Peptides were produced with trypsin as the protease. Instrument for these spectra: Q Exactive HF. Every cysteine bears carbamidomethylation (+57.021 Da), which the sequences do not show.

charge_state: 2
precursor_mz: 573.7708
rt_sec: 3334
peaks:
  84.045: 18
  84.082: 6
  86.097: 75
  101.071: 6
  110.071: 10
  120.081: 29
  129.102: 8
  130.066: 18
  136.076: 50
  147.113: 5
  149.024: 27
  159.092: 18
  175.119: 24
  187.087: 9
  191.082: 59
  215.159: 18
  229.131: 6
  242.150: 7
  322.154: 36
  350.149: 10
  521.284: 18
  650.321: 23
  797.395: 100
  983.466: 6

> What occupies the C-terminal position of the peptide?
It is arginine (R).

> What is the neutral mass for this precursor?
Computed: 1145.527 Da. Method: (m/z − 1.00728) × 2.

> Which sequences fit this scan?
{"YWFEQFAR": "99%"}

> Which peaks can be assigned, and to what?
175.12 y1
521.28 y4
650.32 y5
797.40 y6
983.47 y7
350.15 b2
229.13 y2-NH3
322.15 a2
84.05 immonium E-H2O
101.07 immonium Q
120.08 immonium F
136.08 immonium Y
159.09 immonium W

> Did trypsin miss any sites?
No.

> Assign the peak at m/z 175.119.
Ion y1 is the peak at m/z 175.119: the last residue (R), charge 1+.

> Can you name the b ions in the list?
b2.